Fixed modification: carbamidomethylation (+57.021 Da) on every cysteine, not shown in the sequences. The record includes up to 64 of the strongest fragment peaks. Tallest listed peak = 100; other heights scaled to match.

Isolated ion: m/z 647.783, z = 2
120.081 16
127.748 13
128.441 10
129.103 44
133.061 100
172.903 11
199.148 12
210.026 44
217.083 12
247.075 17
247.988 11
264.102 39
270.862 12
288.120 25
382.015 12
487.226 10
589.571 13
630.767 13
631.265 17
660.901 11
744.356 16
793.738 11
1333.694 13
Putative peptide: DNKTGDISEAMN 0.90
Formula: C50H83N15O23S
Share of listed intensity explained: 44%
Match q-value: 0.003
Protein match: Protein PRRC2C-like (LOC113493000, A0A7E5VE28)
Taxon: Trichoplusia ni
Measured neutral mass: 1293.551 Da
Explained peaks:
* 133.061 = y1
* 264.102 = y2
* 631.265 = b6
* 744.356 = b7
* 247.075 = y2-NH3
* 288.120 = int(SEA)

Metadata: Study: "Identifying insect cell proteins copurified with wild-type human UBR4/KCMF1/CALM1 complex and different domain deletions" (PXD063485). This one is from Trichoplusia ni. Experimental condition: strain: High Five cells; material: purified recombinant human UBR4/KCMF1/CALM1 complex with copurified insect proteins; extract: HisTrap affinity and size-exclusion purification. Protein cleavage by Asp-N. Tandem mass spectra were obtained on Orbitrap Exploris 480 by means of HCD fragmentation.